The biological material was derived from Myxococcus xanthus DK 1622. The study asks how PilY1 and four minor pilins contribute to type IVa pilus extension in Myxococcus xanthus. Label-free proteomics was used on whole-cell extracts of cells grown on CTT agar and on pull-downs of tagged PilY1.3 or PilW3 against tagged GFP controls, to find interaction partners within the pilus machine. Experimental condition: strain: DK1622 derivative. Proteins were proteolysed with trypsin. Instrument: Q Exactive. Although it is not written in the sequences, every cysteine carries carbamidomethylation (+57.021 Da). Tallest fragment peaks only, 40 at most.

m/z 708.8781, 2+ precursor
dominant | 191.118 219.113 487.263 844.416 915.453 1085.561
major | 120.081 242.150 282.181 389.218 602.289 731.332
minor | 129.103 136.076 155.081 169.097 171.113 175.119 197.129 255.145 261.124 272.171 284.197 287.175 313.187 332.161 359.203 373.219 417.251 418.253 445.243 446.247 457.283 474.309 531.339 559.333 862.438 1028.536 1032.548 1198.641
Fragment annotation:
y1 +R: 175.119
y2 +P: 272.171
y3 +S: 359.203
y5 +GA: 487.263
y6 +D: 602.289
y7 +E: 731.332
y8 +L: 844.416
y9 +A: 915.453
y10 +L: 1028.536
y11 +G: 1085.561
y12 +L: 1198.641
b2 +AF: 219.113
b4 +LG: 389.218
y2-NH3: 255.145
a2: 191.118
internal LG: 171.113
internal GLA: 242.150
internal LGL: 284.197
imm. F: 120.081
Peptide: AFLGLALEDGASPR
How sure: confident
Next best: none
PTMs: none | Monoisotopic mass: 1415.7409 Da | Error: +0.5 ppm | Backbone bonds with an ion: 11 of 13 | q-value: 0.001 | Protein match: Serine/threonine protein kinase (MXAN_4434, Q1D418) | Position in protein: 20-33